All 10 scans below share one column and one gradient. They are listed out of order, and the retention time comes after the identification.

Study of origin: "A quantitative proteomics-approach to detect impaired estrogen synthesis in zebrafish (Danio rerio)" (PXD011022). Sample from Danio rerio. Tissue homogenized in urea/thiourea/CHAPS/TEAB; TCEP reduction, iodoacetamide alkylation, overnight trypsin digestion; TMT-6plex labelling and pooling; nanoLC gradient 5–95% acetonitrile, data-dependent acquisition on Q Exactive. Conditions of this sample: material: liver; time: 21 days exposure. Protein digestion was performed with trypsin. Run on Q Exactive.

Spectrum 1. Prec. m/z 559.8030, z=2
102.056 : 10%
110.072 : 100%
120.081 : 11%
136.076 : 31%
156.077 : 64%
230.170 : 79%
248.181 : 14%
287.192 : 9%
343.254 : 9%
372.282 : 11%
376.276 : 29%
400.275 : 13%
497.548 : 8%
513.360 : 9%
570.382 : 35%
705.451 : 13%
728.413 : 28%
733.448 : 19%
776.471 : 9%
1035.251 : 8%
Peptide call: [TMT6plex]-GILGYTEH - 0.99
Marked peaks: imm. E 102.056 | imm. H 110.072 | imm. Y 136.076 | y1 156.077 | intact tag 230.170 | b1 287.192 | a2 372.282 | b2 400.275 | b3 513.360 | b4 570.382 | a5 705.451 | b5 733.448
Elution time: 30.6 minutes

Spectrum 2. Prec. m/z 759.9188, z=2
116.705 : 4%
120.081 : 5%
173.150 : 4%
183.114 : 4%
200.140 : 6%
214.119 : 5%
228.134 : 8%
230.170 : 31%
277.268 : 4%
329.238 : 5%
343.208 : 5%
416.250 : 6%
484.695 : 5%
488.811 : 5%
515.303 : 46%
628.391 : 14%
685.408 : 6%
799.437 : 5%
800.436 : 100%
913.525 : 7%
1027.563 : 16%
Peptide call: [TMT6plex]-VADIGDINVNLF - 0.99
Marked peaks: imm. F 120.081 | internal-IN-CO 200.140 | internal-NV 214.119 | internal-IN 228.134 | intact tag 230.170 | b1 329.238 | b3 515.303 | b4 628.391 | b5 685.408 | b6 800.436 | b7 913.525 | b8 1027.563
Elution time: 108.0 minutes

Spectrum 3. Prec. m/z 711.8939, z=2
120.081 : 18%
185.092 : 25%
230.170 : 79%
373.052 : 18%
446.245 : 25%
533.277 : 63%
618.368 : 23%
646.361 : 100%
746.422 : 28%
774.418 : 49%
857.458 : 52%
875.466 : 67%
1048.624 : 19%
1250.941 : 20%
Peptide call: [TMT6plex]-SESLQTITTTL - 0.99
Marked peaks: intact tag 230.170 | b2 446.245 | b3 533.277 | a4 618.368 | b4 646.361 | a5 746.422 | b5 774.418 | b6-H2O 857.458 | b6 875.466
Elution time: 60.8 minutes

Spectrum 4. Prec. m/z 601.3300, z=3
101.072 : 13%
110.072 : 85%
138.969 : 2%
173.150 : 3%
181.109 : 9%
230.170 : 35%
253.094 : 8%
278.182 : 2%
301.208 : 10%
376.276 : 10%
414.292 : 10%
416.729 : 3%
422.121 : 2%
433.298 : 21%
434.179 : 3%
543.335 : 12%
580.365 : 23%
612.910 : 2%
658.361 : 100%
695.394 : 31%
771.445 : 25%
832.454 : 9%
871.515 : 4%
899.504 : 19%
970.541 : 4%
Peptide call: [TMT6plex]-ALEDIQAHDFGK[TMT6plex] - 0.99
Marked peaks: imm. Q 101.072 | imm. H 110.072 | intact tag 230.170 | internal-HD 253.094 | b1 301.208 | y1 376.276 | b2 414.292 | y5(2+) 416.729 | y2 433.298 | b3 543.335 | y3 580.365 | b4 658.361 | y4 695.394 | b5 771.445 | y5 832.454 | a6 871.515 | b6 899.504 | b7 970.541
Elution time: 39.0 minutes

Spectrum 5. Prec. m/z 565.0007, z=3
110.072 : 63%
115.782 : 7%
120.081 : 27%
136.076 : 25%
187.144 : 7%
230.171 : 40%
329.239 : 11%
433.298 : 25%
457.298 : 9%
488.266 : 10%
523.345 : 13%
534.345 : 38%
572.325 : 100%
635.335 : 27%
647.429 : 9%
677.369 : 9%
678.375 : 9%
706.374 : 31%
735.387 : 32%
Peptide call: [TMT6plex]-VQDYPLTITGK[TMT6plex] - 0.99
Marked peaks: imm. Y 136.076 | intact tag 230.171 | b1 329.239 | y2 433.298 | b2 457.298 | y3 534.345 | b3 572.325 | y4 647.429 | b4 735.387
Elution time: 49.6 minutes

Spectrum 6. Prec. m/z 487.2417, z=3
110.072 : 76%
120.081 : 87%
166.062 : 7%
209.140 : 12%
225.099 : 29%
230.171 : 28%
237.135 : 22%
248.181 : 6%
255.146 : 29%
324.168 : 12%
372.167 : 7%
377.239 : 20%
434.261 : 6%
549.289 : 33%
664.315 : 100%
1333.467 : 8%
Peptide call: [TMT6plex]-FGDDAFSHVHV - 0.99
Marked peaks: imm. H 110.072 | imm. F 120.081 | internal-SH 225.099 | intact tag 230.171 | y2-H2O 237.135 | y2 255.146 | internal-SHV 324.168 | internal-FSH 372.167 | b1 377.239 | b2 434.261 | b3 549.289 | b4 664.315
Elution time: 45.3 minutes

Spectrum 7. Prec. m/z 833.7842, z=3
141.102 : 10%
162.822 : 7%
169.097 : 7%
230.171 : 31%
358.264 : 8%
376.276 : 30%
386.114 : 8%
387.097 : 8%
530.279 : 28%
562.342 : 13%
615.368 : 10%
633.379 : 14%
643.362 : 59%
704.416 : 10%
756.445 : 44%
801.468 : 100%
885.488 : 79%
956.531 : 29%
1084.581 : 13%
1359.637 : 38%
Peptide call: [TMT6plex]-EGNILEAQC[Carbamidomethyl]DILIPAAGEK[TMT6plex] - 0.99
Marked peaks: internal-PA-CO 141.102 | internal-PA 169.097 | intact tag 230.171 | y1-H2O 358.264 | y1 376.276 | b3 530.279 | y3 562.342 | y4-H2O 615.368 | y4 633.379 | b4 643.362 | y5 704.416 | b5 756.445 | y6 801.468 | b6 885.488 | b7 956.531 | b8 1084.581 | b10 1359.637
Elution time: 75.1 minutes

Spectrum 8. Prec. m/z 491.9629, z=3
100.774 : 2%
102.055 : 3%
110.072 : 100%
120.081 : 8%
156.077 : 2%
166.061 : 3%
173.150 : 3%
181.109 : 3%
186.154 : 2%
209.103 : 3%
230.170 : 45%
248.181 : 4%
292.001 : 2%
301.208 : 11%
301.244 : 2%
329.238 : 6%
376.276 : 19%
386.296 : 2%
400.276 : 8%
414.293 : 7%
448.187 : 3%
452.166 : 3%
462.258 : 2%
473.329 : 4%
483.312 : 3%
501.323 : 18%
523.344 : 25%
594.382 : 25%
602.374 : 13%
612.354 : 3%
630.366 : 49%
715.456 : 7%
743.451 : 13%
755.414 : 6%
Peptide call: [TMT6plex]-ALSELHAFK[TMT6plex] - 0.99
Marked peaks: imm. E 102.055 | imm. H 110.072 | imm. F 120.081 | internal-HA-CO 181.109 | internal-HA 209.103 | intact tag 230.170 | b1 301.208 | y1 376.276 | a2 386.296 | b2 414.293 | a3 473.329 | b3-H2O 483.312 | b3 501.323 | y2 523.344 | y3 594.382 | a4 602.374 | b4-H2O 612.354 | b4 630.366 | a5 715.456 | b5 743.451
Elution time: 42.8 minutes

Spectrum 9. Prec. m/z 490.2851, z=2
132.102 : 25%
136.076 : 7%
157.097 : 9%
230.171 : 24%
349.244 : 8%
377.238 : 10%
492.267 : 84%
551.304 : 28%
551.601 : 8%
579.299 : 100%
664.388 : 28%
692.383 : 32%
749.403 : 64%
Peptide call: [TMT6plex]-FDSIGVL - 0.99
Marked peaks: y1 132.102 | internal-GV 157.097 | intact tag 230.171 | a1 349.244 | b1 377.238 | b2 492.267 | a3 551.304 | b3 579.299 | a4 664.388 | b4 692.383 | b5 749.403
Elution time: 83.2 minutes

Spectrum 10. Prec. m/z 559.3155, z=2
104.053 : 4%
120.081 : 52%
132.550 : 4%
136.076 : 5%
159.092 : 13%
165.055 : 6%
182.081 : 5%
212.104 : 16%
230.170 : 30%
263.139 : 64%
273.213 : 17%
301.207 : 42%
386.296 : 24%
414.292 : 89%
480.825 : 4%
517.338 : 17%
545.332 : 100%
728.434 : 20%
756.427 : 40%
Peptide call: [TMT6plex]-ALMPNVPF - 0.98
Marked peaks: imm. M 104.053 | imm. F 120.081 | internal-PN 212.104 | intact tag 230.170 | y2 263.139 | a1 273.213 | b1 301.207 | a2 386.296 | b2 414.292 | a3 517.338 | b3 545.332 | a5 728.434 | b5 756.427
Elution time: 88.8 minutes